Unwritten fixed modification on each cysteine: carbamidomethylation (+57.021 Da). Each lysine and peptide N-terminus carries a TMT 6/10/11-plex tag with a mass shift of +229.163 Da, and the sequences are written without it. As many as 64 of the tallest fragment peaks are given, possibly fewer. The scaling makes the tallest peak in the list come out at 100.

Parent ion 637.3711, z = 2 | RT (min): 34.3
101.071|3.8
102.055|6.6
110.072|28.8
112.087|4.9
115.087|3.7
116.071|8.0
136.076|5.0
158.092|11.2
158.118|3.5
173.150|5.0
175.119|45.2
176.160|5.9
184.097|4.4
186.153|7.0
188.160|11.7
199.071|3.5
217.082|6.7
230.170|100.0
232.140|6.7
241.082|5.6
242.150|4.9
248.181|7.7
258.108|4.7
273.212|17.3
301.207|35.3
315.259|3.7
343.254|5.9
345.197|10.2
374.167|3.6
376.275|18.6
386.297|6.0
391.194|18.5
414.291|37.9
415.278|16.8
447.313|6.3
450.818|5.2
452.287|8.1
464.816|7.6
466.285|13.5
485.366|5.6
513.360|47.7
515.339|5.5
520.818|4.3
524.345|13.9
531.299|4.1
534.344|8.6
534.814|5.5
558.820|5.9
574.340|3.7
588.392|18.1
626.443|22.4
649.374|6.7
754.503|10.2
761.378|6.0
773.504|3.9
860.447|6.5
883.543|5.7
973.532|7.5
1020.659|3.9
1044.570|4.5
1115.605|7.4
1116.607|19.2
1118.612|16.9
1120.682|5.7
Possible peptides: {"ALVIQESER": "99%"}
Formula: C52[13C]4H97N14[15N]O18; Mass error: +2.8 ppm; Share of listed intensity explained: 53%; Backbone bonds with an ion: 7 of 8; Measured neutral mass: 1272.728 Da
Explained peaks: Imm-Q at 101.071, Imm-E at 102.055, Imm-R-NH3 at 112.087, y1-NH3 at 158.092, y1 at 175.119, cleaved tag at 230.170, a1 at 273.212, b1 at 301.207, y3-NH3 at 374.167, a2 at 386.297, y3 at 391.194, b2 at 414.291, a3 at 485.366, b3 at 513.360, b4 at 626.443, b5 at 754.503, y6 at 761.378, y7 at 860.447, b6 at 883.543, y8 at 973.532

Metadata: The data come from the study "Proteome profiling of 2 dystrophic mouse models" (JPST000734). This one is from Mus musculus. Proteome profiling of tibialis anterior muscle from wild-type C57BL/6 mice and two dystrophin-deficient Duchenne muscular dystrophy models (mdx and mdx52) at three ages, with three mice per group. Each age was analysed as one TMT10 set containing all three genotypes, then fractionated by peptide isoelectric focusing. Enzymatic digestion was performed using trypsin. Fragmentation by HCD; spectra measured on Q Exactive.